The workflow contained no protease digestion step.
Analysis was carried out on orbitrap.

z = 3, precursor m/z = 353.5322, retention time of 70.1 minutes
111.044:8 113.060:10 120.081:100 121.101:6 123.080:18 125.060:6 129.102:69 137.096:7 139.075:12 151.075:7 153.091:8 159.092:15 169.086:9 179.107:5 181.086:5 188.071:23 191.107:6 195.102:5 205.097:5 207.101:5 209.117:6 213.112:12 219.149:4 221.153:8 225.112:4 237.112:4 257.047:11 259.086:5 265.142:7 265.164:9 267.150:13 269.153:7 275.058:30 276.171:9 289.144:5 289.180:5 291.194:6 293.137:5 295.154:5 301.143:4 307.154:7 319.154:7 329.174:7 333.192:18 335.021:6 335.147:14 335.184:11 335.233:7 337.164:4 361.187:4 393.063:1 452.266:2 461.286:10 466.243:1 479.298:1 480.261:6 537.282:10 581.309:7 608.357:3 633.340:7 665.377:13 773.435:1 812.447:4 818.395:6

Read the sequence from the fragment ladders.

The precursor ion (m/z 353.5322, charge 3+) has a neutral mass of 1057.575 Da.

The y series goes from the C-terminus, and its starting value is water plus a proton (19.018):
y1 205.097: +186.079 = W
y2 333.192: +128.095 = K
y3 480.261: +147.069 = F
y4 537.282: +57.021 = G
y5 665.377: +128.095 = K
y6 812.447: +147.070 = F
Taking the last y ion from MH+ leaves 246.14 = a mass that would fit F + V

Reading, N- to C-terminus: [gap 246.14]FKGFKW (unresolved stretches are given as masses).

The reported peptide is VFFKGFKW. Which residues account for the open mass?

VF accounts for the 246.14 gap (calc. 246.137).
The whole peptide comes to 1057.575 Da, against 1057.575 measured.

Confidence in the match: confident
Peak identities:
ion	m/z
immonium F	120.081
immonium W	159.092
y1	205.097
a2	219.149
y2	333.192
internal KGFK	461.286
y3	480.261
y4	537.282
y5	665.377
y6	812.447